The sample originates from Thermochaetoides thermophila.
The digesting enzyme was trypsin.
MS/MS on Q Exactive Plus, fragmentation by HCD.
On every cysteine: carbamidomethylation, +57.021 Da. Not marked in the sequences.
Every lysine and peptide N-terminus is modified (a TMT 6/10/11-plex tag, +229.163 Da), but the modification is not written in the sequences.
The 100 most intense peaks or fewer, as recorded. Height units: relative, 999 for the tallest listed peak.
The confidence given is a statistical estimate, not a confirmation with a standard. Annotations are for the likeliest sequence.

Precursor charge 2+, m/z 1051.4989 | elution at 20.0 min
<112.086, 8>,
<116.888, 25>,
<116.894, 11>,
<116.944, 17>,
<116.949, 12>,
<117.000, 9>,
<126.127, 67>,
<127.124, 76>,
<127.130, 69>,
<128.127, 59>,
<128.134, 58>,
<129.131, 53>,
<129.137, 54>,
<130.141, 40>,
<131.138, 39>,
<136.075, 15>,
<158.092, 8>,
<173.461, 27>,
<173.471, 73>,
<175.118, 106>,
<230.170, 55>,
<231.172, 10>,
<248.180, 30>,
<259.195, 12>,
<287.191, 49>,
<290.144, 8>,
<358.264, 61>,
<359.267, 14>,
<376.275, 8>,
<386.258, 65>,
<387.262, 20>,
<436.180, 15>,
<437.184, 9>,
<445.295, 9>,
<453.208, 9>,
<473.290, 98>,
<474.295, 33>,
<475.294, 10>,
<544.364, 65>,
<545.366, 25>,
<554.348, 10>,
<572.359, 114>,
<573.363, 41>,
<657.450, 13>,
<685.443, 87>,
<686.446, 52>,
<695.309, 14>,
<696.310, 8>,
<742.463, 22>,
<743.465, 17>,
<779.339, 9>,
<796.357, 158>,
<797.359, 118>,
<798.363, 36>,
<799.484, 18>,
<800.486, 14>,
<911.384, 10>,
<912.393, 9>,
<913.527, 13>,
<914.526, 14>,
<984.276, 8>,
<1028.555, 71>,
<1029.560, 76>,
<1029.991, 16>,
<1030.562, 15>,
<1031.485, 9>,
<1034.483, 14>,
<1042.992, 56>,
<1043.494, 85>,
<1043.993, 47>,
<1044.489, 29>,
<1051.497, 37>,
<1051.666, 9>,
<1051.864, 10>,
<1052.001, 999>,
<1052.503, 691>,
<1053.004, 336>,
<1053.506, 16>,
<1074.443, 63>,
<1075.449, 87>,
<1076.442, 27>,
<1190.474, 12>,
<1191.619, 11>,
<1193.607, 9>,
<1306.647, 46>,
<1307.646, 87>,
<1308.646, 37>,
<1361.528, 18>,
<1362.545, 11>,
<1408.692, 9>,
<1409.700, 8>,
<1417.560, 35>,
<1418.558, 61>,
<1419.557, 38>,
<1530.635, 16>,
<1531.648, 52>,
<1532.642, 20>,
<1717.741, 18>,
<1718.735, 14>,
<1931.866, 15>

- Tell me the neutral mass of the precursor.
  It is 2100.983 Da, since (m/z − 1.00728) × 2 gives that value.

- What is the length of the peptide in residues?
  18 amino acid residues.

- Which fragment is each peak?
  y1 175.12
y2 290.14
y3 453.21
y6 695.31
y7 796.36
y8 911.38
y9 1074.44
y13 1417.56
y14 1530.64
b1 287.19
b2 386.26
b3 473.29
b4 572.36
b5 685.44
b6 742.46
b7 799.48
b8 913.53
b9 1028.56
b10 1191.62
b11 1306.65
y1-NH3 158.09
y3-NH3 436.18
b4-H2O 554.35
a1 259.20
a2 358.26
a3 445.30
a4 544.36
a5 657.45
precursor-NH3++ 1042.99
precursor++ 1051.50
imm R-NH3 112.09
imm Y 136.08
whole tag 230.17
reporter ion 126.13
reporter ion 127.12
reporter ion 127.13
reporter ion 128.13
reporter ion 128.13
reporter ion 129.13
reporter ion 129.14
reporter ion 130.14
reporter ion 131.14
whole tag 13C 231.17
a2 13C 359.27
b2 13C 387.26
y3-NH3 13C 437.18
b3 13C 474.30
b3 13C2 475.29
a4 13C 545.37
b4 13C 573.36
b5 13C 686.45
y6 13C 696.31
b6 13C 743.47
y7 13C 797.36
y7 13C2 798.36
b7 13C 800.49
y8 13C 912.39
b8 13C 914.53
b9 13C 1029.56
b9 13C2 1030.56
precursor-NH3++ 13C 1043.49
precursor-NH3++ 13C2 1043.99
precursor-NH3++ 13C3 1044.49
y13 13C 1418.56
y13 13C2 1419.56

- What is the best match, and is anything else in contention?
  GVSVLGGNDYDTGGQYDR
Estimated probability: 99%
Close rivals: none found